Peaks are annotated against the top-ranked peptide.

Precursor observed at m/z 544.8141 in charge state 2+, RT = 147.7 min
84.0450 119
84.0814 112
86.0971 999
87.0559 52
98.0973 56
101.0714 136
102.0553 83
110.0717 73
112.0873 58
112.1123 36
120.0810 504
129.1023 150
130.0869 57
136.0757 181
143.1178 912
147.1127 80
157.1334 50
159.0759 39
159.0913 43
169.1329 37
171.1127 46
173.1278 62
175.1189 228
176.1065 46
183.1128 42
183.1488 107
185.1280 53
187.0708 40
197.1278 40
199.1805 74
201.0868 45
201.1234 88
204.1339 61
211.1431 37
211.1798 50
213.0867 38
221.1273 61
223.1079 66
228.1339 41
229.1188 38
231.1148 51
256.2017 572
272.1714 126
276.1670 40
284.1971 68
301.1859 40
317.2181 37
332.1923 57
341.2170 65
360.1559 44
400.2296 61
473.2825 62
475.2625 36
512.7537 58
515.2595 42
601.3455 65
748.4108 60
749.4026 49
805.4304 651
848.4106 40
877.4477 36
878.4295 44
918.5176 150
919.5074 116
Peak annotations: y1+ +R 175.1189 | y4+ +GLQ 473.2825 | y5+ +Q 601.3455 | y6+ +F 748.4108 | y7+ +G 805.4304 | y8+ +L 918.5176 | b1+ +[+57.0215]-L 171.1127 | b2+ +L 284.1971 | b3+ +G 341.2170 | a1+ 143.1178 | a2+ 256.2017 | imm(Q-NH3) 84.0450 | imm(L/I) 86.0971 | imm(Q) 101.0714 | imm(R-NH3) 112.0873 | imm(F) 120.0810
Proposed peptides:
1. [+57.0215]-LLGFQGLQR [highly likely]
Matched intensity: 62%; Measured neutral mass: 1087.614 Da; Order taken from the database: G6-Q8

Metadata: Experimental condition: organism: Synechococcus; treatment: cyanophage infection. For digestion, trypsin was used. Setup: Q Exactive, HCD.